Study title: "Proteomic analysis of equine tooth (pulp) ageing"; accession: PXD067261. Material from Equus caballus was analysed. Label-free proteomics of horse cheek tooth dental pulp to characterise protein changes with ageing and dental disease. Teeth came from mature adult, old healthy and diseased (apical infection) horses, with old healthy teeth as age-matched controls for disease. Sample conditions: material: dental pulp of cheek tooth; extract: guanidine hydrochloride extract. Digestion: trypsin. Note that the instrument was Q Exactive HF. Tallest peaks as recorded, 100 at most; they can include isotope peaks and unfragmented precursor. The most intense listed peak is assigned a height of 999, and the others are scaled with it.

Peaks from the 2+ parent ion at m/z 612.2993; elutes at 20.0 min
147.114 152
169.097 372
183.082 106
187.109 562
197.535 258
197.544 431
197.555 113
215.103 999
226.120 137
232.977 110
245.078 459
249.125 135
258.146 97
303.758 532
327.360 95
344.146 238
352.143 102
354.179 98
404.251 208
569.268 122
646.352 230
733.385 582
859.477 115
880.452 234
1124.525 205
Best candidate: VDEFSGANKEK
Estimated probability: 99%
Formula: C52H82N14O20; Theoretical neutral mass: 1222.5830 Da; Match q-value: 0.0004; Protein: Thioredoxin (TXN, O97508); Position in protein: 86-96; Residues the ladder does not order: G6-N8, K9-E10
Assigned peaks:
  147.114 y1
  187.109 a2
  215.103 b2
  245.078 int DE
  258.146 y2-H2O
  344.146 b3
  404.251 y3
  646.352 y6
  733.385 y7
  880.452 y8
  1124.525 y10